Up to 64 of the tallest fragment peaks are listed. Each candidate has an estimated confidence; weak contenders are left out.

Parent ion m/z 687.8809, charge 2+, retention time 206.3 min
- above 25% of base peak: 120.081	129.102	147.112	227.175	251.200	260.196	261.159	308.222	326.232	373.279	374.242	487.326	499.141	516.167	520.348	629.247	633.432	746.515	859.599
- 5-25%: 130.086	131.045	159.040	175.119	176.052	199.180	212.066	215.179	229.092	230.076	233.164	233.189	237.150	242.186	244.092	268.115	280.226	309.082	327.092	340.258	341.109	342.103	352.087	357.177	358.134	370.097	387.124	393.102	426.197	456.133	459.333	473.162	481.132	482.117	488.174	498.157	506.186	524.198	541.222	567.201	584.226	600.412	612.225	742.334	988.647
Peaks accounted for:
147.112,y1
260.196,y2
373.279,y3
520.348,y4
633.432,y5
746.515,y6
859.599,y7
988.647,y8
159.040,b1
387.124,b3
516.167,b4
629.247,b5
742.334,b6
129.102,y1-H2O
130.086,y1-NH3
242.186,y2-H2O
370.097,b3-NH3
498.157,b4-H2O
499.141,b4-NH3
612.225,b5-NH3
131.045,a1
488.174,a4
199.180,LL-CO internal
227.175,LL internal
229.092,NN internal
233.164,LF-CO internal
244.092,NE internal
261.159,LF internal
340.258,LLL internal
357.177,NEL internal
358.134,NNE internal
374.242,LLF internal
487.326,LLLF internal
120.081,imm F
Call: [Carbamyl]-DNNELLLFILK
Match confidence: 99%
Close rivals: none
Matched intensity: 70%
Bonds covered: 9 of 10
Protein match: DNA replication licensing factor MCM2 (MCM2, P49736)
Position in protein: 827-837
Neutral mass: 1373.747 Da

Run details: Organism: Homo sapiens. Sample details: run type: fraction series; strain: HEK293; material: cells; dose: 250 µg peptide; fraction: 01. The peptides result from digestion with trypsin. The fragments were produced by HCD.